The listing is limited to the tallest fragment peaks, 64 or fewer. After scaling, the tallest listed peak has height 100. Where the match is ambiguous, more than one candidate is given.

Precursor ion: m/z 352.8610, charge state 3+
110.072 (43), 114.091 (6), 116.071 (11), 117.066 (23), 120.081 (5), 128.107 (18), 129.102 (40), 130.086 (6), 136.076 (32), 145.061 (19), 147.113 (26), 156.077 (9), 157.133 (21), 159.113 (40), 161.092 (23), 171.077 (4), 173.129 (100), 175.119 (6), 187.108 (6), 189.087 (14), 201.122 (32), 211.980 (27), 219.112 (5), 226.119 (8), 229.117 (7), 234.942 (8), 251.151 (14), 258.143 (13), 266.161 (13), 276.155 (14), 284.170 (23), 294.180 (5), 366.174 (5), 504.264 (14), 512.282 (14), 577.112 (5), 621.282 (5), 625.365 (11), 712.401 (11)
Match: GSVTSLDLHK
Confidence: very strong, 99%
Modifications: none | Formula: C45H77N13O16 | Precursor mass error: +0.0 ppm | Matched intensity: 35% | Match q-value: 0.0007 | Order taken from the database: G1-S2, V3-T4, D7-L8
Fragment assignments: 110.072: immonium H, 117.066: a2, 129.102: y1-H2O, 130.086: y1-NH3, 145.061: b2, 147.113: y1, 226.119: b3-H2O, 266.161: y2-H2O, 284.170: y2, 366.174: DLH internal, 512.282: y4, 625.365: y5, 712.401: y6

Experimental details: Taxonomy: Bacillus subtilis subsp. subtilis str. 168. enzyme=trypsin. Tandem mass spectra were obtained on Q Exactive.